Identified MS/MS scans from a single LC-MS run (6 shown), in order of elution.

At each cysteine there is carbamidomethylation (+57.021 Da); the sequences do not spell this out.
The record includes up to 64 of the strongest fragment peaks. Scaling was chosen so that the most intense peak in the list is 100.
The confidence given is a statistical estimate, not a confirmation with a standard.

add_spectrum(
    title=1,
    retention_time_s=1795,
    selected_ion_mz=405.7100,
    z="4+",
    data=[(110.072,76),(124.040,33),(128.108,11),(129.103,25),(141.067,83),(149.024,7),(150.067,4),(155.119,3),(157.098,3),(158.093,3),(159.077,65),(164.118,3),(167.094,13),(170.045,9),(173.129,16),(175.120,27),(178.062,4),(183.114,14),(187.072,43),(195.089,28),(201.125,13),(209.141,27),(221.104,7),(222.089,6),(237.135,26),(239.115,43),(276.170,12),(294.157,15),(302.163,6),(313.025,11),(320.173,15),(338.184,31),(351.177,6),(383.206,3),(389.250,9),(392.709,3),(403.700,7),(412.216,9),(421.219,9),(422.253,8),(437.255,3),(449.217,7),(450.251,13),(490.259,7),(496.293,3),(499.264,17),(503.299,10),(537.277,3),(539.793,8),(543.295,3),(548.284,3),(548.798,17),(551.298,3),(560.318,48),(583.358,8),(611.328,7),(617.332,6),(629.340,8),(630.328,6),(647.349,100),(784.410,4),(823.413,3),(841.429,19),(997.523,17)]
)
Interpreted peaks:
mz,ion
175.120,y1
276.170,y2
389.250,y3
503.299,y4
560.318,y5
647.349,y6
784.410,y7
392.709,y7^2
841.429,y8
421.219,y8^2
997.523,y10
499.264,y10^2
548.798,y11^2
617.332,y12^2
187.072,b2
158.093,y1-NH3
543.295,y5-NH3
629.340,y6-H2O
630.328,y6-NH3
412.216,y8-H2O^2
490.259,y10-H2O^2
539.793,y11-H2O^2
159.077,a2
129.103,int. VG-CO
157.098,int. VG
167.094,int. GH-CO
173.129,int. VT-CO
183.114,int. VT-H2O
195.089,int. GH
201.125,int. VT
209.141,int. HV-CO
221.104,int. TH-H2O
237.135,int. HV
239.115,int. TH
294.157,int. HVG
320.173,int. VTH-H2O
338.184,int. VTH
351.177,int. GVGH
437.255,int. VTHV
110.072,immonium H
Assignment: GEVTHVGVGHSGNITR
Confidence: high, 90%
Precursor mass error: -4.1 ppm | Observed mass: 1618.811 Da | Residues whose order the peaks leave open: G1-E2, V3-T4, G7-V8

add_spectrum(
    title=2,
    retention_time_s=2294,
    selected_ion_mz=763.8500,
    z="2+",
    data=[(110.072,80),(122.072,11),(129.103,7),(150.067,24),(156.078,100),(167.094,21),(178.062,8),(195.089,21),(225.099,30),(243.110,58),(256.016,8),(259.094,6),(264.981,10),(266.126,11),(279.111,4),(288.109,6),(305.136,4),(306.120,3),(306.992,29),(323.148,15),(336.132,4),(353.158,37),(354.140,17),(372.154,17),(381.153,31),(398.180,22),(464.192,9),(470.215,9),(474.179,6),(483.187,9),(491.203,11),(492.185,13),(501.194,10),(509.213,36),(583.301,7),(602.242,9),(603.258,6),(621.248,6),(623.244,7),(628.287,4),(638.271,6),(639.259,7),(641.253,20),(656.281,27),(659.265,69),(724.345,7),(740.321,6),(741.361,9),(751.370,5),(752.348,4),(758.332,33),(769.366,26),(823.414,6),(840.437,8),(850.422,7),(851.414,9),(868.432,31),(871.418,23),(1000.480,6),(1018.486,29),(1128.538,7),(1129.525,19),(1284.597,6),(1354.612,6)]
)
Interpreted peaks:
mz,ion
156.078,y1
243.110,y2
372.154,y3
501.194,y4
602.242,y5
659.265,y6
758.332,y7
871.418,y8
1018.486,y9
381.153,b4
509.213,b5
656.281,b6
769.366,b7
868.432,b8
1284.597,b12
225.099,y2-H2O
354.140,y3-H2O
483.187,y4-H2O
641.253,y6-H2O
740.321,y7-H2O
1000.480,y9-H2O
1128.538,y10-H2O
1129.525,y10-NH3
491.203,b5-H2O
492.185,b5-NH3
638.271,b6-H2O
639.259,b6-NH3
752.348,b7-NH3
850.422,b8-H2O
851.414,b8-NH3
353.158,a4
628.287,a6
840.437,a8
167.094,int. GH-CO
195.089,int. GH
259.094,int. EE
266.126,int. HQ
323.148,int. GHQ
470.215,int. GHQF
110.072,immonium H
Assignment: GEGHQFLVGTEESH
Confidence: very high, 99%
Precursor mass error: +3.7 ppm | Observed mass: 1525.685 Da | Residues whose order the peaks leave open: G1-H4

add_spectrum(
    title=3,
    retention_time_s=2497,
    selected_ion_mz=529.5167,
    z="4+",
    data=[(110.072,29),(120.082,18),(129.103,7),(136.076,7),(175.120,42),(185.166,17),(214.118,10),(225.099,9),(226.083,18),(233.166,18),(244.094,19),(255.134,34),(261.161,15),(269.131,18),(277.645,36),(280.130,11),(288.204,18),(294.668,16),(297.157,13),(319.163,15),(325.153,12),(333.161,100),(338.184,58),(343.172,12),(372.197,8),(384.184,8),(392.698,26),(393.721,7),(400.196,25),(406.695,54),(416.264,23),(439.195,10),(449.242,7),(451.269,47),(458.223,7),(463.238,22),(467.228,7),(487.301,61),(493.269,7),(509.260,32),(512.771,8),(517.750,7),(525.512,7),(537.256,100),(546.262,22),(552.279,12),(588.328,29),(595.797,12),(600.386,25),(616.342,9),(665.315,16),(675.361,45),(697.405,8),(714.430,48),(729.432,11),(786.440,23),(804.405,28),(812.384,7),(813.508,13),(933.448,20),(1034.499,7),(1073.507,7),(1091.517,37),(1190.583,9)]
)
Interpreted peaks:
mz,ion
175.120,y1
338.184,y2
451.269,y3
588.328,y4
294.668,y4^2
675.361,y5
804.405,y6
933.448,y7
467.228,y7^2
1034.499,y8
517.750,y8^2
1091.517,y9
546.262,y9^2
1190.583,y10
595.797,y10^2
343.172,b3
400.196,b4
537.256,b5
269.131,b5^2
665.315,b6
333.161,b6^2
812.384,b7
406.695,b7^2
463.238,b8^2
512.771,b9^2
458.223,y7-H2O^2
1073.507,y9-H2O
509.260,a5
225.099,int. SH
226.083,int. GEG-H2O
233.166,int. FL-CO
244.094,int. GEG
261.161,int. FL
110.072,immonium H
120.082,immonium F
136.076,immonium Y
Assignment: RGEGHQFLVGTEESHIYR
Confidence: very high, 99%
Precursor mass error: +3.9 ppm | Observed mass: 2114.038 Da | Residues whose order the peaks leave open: R1-E3

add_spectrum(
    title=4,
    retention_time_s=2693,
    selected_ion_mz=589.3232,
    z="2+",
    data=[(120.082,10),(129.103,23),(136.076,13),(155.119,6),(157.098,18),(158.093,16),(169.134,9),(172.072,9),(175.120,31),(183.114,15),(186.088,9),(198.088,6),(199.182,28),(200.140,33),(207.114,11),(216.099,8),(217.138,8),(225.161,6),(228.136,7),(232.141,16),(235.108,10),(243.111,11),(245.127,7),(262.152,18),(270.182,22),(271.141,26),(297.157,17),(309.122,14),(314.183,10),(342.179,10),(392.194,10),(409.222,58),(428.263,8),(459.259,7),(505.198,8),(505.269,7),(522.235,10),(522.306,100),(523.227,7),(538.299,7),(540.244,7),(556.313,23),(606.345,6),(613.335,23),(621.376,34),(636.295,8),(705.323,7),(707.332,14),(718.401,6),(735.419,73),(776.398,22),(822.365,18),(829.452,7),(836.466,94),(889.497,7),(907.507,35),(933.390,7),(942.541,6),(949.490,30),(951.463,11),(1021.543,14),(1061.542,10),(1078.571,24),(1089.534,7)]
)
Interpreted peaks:
mz,ion
175.120,y1
262.152,y2
409.222,y3
522.306,y4
621.376,y5
735.419,y6
836.466,y7
907.507,y8
1021.543,y9
1078.571,y10
157.098,b2
271.141,b3
342.179,b4
158.093,y1-NH3
245.127,y2-NH3
392.194,y3-NH3
889.497,y8-H2O
1061.542,y10-NH3
540.244,b6-NH3
129.103,a2
314.183,a4
172.072,int. GN
186.088,int. NA
198.088,int. TN-H2O
207.114,int. FS-CO
216.099,int. TN
235.108,int. FS
243.111,int. GNA
120.082,immonium F
Assignment: VGNATNVIFSR
Confidence: very high, 99%
Precursor mass error: +5.7 ppm | Observed mass: 1176.632 Da | Residues whose order the peaks leave open: none

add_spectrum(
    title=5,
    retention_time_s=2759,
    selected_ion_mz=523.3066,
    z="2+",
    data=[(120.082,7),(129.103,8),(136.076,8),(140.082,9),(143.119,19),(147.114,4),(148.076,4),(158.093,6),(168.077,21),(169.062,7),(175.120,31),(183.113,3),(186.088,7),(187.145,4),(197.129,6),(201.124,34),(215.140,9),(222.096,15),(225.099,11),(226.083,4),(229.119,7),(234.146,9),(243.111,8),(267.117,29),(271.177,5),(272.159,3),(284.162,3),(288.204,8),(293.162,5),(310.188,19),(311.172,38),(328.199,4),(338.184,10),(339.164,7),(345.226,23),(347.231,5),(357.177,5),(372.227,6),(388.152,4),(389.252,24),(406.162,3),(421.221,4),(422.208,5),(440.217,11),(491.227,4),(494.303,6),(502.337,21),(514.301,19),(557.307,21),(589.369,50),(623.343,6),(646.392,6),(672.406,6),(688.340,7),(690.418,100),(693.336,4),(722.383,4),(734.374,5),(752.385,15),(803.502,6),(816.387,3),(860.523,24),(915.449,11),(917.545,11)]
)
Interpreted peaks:
mz,ion
175.120,y1
288.204,y2
389.252,y3
502.337,y4
589.369,y5
690.418,y6
803.502,y7
860.523,y8
917.545,y9
186.088,b2
243.111,b3
271.177,y2-NH3
372.227,y3-NH3
672.406,y6-H2O
168.077,b2-H2O
169.062,b2-NH3
225.099,b3-H2O
226.083,b3-NH3
338.184,b4-H2O
339.164,b4-NH3
440.217,b5-NH3
158.093,a2
514.301,precursor-H2O^2
183.113,int. SI-H2O
187.145,int. IT-CO
197.129,int. IT-H2O
201.124,int. SI
215.140,int. IT
272.159,int. GIT
Assignment: QGGITSITLR
Confidence: very high, 99%
Precursor mass error: +5.6 ppm | Observed mass: 1044.599 Da | Residues whose order the peaks leave open: none

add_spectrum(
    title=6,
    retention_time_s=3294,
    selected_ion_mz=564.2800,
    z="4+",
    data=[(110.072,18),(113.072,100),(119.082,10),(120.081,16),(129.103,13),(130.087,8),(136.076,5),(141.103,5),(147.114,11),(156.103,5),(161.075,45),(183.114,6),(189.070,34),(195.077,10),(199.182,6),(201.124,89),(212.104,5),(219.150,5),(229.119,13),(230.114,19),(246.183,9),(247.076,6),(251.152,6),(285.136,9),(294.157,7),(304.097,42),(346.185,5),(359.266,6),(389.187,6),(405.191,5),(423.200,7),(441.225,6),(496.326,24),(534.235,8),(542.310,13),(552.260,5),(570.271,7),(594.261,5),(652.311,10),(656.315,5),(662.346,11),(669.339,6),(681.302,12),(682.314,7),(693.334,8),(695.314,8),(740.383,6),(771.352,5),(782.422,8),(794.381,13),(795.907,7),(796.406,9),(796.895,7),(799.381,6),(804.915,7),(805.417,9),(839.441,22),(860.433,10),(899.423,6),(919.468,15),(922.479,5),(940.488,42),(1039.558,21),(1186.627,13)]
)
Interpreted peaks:
mz,ion
147.114,y1
246.183,y2
359.266,y3
496.326,y4
782.422,y7
839.441,y8
940.488,y9
1039.558,y10
1186.627,y11
662.346,y12^2
804.915,y15^2
919.468,y17^2
189.070,b2
304.097,b3
129.103,y1-H2O
130.087,y1-NH3
922.479,y9-H2O
795.907,y15-H2O^2
796.406,y15-NH3^2
860.433,y16-NH3^2
161.075,a2
183.114,int. VT-H2O
201.124,int. VT
212.104,int. TQ-H2O
229.119,int. DI
230.114,int. TQ
247.076,int. MD
251.152,int. HL
285.136,int. HF
294.157,int. GVH
423.200,int. EGVH
441.225,int. GVHF
110.072,immonium H
120.081,immonium F
805.417,y15^2 M+1
Assignment: GMDITQEGVHFVTGGNDHLVK
Confidence: very high, 99%
Precursor mass error: +2.7 ppm | Observed mass: 2253.091 Da | Residues whose order the peaks leave open: G1-M2, T5-Q6, E7-V9, G15-D17

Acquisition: Organism of origin: Homo sapiens. The fragmentation method was HCD.